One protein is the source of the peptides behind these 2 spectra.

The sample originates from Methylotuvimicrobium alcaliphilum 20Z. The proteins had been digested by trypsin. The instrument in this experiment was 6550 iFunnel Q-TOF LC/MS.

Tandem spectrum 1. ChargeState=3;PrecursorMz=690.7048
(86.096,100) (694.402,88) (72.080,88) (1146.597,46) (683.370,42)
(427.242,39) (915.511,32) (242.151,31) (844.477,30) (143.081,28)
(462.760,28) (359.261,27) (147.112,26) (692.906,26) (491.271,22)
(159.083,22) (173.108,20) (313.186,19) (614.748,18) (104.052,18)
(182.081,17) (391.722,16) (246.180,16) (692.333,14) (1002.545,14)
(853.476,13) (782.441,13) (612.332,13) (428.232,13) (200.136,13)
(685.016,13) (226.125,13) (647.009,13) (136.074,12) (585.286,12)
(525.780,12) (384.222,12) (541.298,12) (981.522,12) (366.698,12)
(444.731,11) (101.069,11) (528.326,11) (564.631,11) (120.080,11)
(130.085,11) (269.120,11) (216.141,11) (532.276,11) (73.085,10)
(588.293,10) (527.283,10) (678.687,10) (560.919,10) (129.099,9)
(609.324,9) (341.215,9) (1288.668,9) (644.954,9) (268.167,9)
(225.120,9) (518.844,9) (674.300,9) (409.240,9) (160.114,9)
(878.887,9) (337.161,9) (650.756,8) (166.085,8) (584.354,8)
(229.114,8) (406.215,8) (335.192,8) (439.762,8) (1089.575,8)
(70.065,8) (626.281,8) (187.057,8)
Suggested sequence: IQAAIDAVAAGSSADEVAALVK [99%]
Assignments: 147.112 is y1, 246.180 is y2, 359.261 is y3, 844.477 is y8, 915.511 is y9, 1002.545 is y10, 1089.575 is y11, 1146.597 is y12, 609.324 is y13++, 1288.668 is y14, 242.151 is b2, 313.186 is b3, 384.222 is b4, 612.332 is b6, 683.370 is b7, 782.441 is b8, 853.476 is b9, 981.522 is b11, 130.085 is y1-NH3, 225.120 is b2-NH3, 143.081 is int. AA, 72.080 is imm. V, 86.096 is imm. L/I, 101.069 is imm. Q, 73.085 is imm. V 13C

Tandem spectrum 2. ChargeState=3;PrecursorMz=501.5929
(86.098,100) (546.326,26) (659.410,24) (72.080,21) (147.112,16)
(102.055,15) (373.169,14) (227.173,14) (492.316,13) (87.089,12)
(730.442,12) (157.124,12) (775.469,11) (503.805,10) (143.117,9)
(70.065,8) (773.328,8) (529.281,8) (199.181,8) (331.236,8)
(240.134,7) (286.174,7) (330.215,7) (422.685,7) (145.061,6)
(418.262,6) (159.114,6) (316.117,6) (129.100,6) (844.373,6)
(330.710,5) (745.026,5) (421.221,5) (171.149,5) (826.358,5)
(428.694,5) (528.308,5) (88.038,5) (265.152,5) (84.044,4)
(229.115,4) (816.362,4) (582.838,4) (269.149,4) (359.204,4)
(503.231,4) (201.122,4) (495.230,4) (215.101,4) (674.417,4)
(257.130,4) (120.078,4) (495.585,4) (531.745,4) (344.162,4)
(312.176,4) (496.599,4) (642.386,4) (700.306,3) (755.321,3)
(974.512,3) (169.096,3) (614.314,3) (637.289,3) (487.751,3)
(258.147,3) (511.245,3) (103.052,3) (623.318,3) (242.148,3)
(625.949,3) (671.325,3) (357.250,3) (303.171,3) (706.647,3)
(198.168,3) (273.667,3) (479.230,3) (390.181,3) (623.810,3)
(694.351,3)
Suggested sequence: GSLDGVDEALQSALK [99%]
Assignments: 147.112 is y1, 331.236 is y3, 418.262 is y4, 546.326 is y5, 273.667 is y5++, 659.410 is y6, 730.442 is y7, 974.512 is y9, 623.318 is y12++, 145.061 is b2, 258.147 is b3, 373.169 is b4, 773.328 is b8, 844.373 is b9, 201.122 is y4-NH3++, 528.308 is y5-H2O, 265.152 is y5-NH3++, 642.386 is y6-NH3, 614.314 is y12-H2O++, 240.134 is b3-H2O, 511.245 is b6-H2O, 755.321 is b8-H2O, 826.358 is b9-H2O, 495.585 is p-H2O+++, 215.101 is int. VD, 242.148 is int. LQ, 72.080 is imm. V, 84.044 is imm. E-H2O, 86.098 is imm. L/I, 88.038 is imm. D, 102.055 is imm. E

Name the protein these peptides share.
Uncharacterized protein (MEALZ_4035, G4T1E2).

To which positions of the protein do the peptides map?
IQAAIDAVAAGSSADEVAALVK (48-69), GSLDGVDEALQSALK (105-119).

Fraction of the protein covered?
The covered part amounts to 37 of 128 residues (29%).